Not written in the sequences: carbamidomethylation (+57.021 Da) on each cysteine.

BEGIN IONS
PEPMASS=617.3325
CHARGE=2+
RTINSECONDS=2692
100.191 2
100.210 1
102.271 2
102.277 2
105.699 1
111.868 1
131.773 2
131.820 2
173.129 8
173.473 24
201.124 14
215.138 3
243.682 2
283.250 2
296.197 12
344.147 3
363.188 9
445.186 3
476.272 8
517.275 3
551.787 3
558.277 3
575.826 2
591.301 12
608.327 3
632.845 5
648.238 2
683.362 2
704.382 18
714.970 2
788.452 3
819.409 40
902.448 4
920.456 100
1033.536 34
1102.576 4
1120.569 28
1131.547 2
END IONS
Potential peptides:
  LSITDIDLTDK: near certain
PTMs: none | Elemental formula: C53H92N12O21 | Precursor error: +0.4 ppm | Intensity explained: 82% | Backbone bonds with an ion: 8 of 10 | Order not fixed by the main ion series: T9-K11
Peak annotations:
173.13  a2
201.12  b2
215.14  int(IT)
296.20  b3-H2O
344.15  int(DID)
363.19  y3
476.27  y4
517.28  y9++
551.79  y10-H2O++
591.30  y5
608.33  precursor-H2O++
704.38  y6
819.41  y7
902.45  y8-H2O
920.46  y8
1033.54  y9
1102.58  y10-H2O
1120.57  y10

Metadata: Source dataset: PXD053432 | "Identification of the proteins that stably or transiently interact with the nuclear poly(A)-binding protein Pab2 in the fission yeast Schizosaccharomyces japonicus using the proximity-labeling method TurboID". Sample species: Schizosaccharomyces japonicus. Sample details: material: vegetative cells; genotype: Pab2-TurboID fusion; treatment: bait: Pab2-TurboID proximity labeling; extract: streptavidin enrichment of biotinylated proteins. Digestion: trypsin. Instrument: Orbitrap Fusion, HCD.